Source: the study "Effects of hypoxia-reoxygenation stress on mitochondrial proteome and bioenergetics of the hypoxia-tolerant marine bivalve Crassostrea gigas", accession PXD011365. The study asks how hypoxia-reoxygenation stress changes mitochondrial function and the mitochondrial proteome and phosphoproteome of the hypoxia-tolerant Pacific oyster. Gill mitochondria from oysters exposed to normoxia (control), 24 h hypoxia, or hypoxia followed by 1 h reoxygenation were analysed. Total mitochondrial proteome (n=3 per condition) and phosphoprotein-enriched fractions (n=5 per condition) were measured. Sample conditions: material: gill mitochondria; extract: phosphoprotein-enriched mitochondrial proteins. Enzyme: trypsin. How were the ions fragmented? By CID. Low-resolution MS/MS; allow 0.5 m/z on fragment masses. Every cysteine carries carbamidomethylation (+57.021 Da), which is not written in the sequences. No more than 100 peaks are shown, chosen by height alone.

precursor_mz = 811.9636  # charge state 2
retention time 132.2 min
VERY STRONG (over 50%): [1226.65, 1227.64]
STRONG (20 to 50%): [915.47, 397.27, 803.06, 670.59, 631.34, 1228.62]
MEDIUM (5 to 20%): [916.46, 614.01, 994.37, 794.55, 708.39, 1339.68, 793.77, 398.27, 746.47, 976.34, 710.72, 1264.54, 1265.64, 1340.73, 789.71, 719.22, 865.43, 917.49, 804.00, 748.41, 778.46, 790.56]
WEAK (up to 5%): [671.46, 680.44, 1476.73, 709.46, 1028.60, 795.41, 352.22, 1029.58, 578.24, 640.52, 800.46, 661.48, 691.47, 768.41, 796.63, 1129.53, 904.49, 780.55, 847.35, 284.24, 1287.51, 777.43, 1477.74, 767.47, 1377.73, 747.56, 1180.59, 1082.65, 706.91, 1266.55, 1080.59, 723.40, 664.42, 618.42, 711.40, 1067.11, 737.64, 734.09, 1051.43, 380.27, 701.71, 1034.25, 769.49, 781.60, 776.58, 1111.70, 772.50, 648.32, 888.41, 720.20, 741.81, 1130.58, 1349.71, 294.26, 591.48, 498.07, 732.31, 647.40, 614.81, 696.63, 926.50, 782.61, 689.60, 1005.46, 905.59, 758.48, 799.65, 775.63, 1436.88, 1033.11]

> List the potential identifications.
* WPIPTLPVTGSDLVK (firm)

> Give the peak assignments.
b2 = 284.24, b3 = 397.27, b3 M+1 = 398.27, y12++ = 614.01, y6 = 618.42, y13++ = 670.59, a6 = 680.44, b6 = 708.39, b6 M+1 = 709.46, y8-H2O = 800.46, parent-H2O++ = 803.06, b8 = 904.49, b8 M+1 = 905.59, y9 = 915.47, y9 M+1 = 916.46, b9 = 1005.46, y10 = 1028.60, y11 = 1129.53, y11 M+1 = 1130.58, y12 = 1226.65, y12 M+1 = 1227.64, b12 = 1264.54, b12 M+1 = 1265.64, y13 = 1339.68, y13 M+1 = 1340.73, b13 = 1377.73, y14 = 1436.88, b14 = 1476.73, b14 M+1 = 1477.74

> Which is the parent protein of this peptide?
CCA tRNA nucleotidyltransferase 1, mitochondrial (A0A8W8ID97), residues 426 to 440 (shared; other genes: 2).

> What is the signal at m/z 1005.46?
That peak, m/z 1005.46, is b9: the first 9 residues (WPIPTLPVT), charge 1+.

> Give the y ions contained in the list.
y6, y9, y10, y11, y12, y13 and y14.

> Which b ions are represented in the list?
b2, b3, b6, b8, b9, b12, b13 and b14.